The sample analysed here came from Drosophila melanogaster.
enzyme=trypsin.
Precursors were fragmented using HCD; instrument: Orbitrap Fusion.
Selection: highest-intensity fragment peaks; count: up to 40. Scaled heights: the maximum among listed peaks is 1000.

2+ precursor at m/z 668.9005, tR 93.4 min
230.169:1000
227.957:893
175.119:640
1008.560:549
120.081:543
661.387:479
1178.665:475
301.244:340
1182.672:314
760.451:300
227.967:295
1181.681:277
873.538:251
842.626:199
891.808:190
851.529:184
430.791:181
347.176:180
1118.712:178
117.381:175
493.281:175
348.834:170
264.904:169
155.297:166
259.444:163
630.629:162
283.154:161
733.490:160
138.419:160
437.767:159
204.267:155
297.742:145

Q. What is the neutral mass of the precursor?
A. It comes to 1335.786 Da, via (m/z − 1.00728) × 2.

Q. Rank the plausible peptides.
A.
  (tmt)-VFGQVLAAFR 99%

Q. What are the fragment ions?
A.
ion	m/z
Imm-F	120.081
y1+	175.119
tag ion	230.169
a1+	301.244
b4+	661.387
b5+	760.451
b6+	873.538
y9+	1008.560

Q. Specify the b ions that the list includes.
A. b4, b5 and b6.

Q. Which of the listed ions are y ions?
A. y1 and y9.

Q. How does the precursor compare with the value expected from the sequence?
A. Using the theoretical m/z of 668.9006, one obtains an error of -0.1 ppm.

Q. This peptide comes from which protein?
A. Kurtz arrestin (krz, Q9V393), residues 94 to 103.